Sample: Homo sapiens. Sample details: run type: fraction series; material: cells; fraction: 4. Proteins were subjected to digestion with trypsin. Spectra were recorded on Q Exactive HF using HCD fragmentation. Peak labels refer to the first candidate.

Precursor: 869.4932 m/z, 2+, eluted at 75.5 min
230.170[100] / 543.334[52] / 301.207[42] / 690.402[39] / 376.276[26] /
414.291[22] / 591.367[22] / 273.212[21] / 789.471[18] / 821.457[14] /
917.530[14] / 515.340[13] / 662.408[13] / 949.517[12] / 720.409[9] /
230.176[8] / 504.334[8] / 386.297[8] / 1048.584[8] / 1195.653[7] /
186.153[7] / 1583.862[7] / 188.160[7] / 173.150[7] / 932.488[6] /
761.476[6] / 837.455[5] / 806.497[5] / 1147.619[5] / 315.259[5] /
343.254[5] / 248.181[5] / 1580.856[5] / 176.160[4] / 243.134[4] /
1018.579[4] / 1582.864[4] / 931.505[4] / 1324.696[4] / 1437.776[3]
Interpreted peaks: 376.276 y_1, 504.334 y_2, 591.367 y_3, 720.409 y_4, 821.457 y_5, 949.517 y_6, 1048.584 y_7, 1195.653 y_8, 1324.696 y_9, 1437.776 y_10, 301.207 b_1, 414.291 b_2, 543.334 b_3, 690.402 b_4, 789.471 b_5, 917.530 b_6, 1018.579 b_7, 1147.619 b_8, 931.505 y_6-H2O, 932.488 y_6-NH3, 273.212 a_1, 386.297 a_2, 515.340 a_3, 662.408 a_4, 761.476 a_5, 243.134 internal LE, 230.170 intact tag
Candidate: (tmt)-ALEFVQTESQK(tmt) [high]
Elemental formula: C72[13C]8H130N16[15N]2O24
Calculated mass: 1736.9714 Da
Precursor error: +0.2 ppm
Intensity explained: 87%
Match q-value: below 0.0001
From protein: Golgin subfamily B member 1 (GOLGB1, Q14789)
Protein's organism: Homo sapiens
Neutral mass: 1736.972 Da
Residues the ladder does not order: none